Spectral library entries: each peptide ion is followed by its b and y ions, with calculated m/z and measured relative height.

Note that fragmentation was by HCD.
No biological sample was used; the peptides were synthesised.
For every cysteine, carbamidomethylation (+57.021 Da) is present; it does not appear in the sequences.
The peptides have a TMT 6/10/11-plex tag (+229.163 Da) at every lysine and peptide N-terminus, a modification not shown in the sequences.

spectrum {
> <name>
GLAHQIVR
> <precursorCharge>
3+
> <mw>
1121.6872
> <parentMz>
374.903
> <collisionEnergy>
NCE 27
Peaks
mz:175.119 int:18 "y1+"
mz:258.169 int:3 "y4++"
mz:274.187 int:13 "y2+"
mz:287.192 int:3 "b1+"
mz:304.690 int:26 "b4++"
mz:326.698 int:23 "y5++"
mz:362.217 int:3 "y6++"
mz:368.719 int:39 "b5++"
mz:387.271 int:45 "y3+"
mz:400.276 int:25 "b2+"
mz:425.261 int:5 "b6++"
mz:471.313 int:100 "b3+"
mz:474.795 int:1 "b7++"
mz:515.330 int:68 "y4+"
mz:608.372 int:14 "b4+"
mz:652.389 int:4 "y5+"
}

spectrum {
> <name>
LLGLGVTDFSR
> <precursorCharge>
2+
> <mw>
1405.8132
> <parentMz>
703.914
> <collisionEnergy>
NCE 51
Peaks
mz:175.119 int:95 "y1+"
mz:262.151 int:19 "y2+"
mz:343.254 int:100 "b1+"
mz:409.219 int:70 "y3+"
mz:456.338 int:41 "b2+"
mz:513.360 int:89 "b3+"
mz:524.246 int:6 "y4+"
mz:625.294 int:3 "y5+"
mz:626.444 int:28 "b4+"
mz:683.465 int:56 "b5+"
mz:781.384 int:3 "y7+"
mz:782.534 int:3 "b6+"
mz:894.468 int:1 "y8+"
mz:951.489 int:3 "y9+"
mz:998.608 int:2 "b8+"
mz:1064.573 int:1 "y10+"
}

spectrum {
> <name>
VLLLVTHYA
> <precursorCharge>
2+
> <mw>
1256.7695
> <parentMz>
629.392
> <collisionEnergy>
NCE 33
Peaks
mz:253.118 int:16 "y2+"
mz:329.239 int:9 "b1+"
mz:390.177 int:35 "y3+"
mz:442.323 int:9 "b2+"
mz:491.225 int:13 "y4+"
mz:503.337 int:80 "b7++"
mz:555.407 int:25 "b3+"
mz:584.868 int:42 "b8++"
mz:590.293 int:2 "y5+"
mz:668.491 int:57 "b4+"
mz:767.559 int:62 "b5+"
mz:868.607 int:100 "b6+"
mz:929.545 int:2 "y8+"
mz:1005.666 int:2 "b7+"
}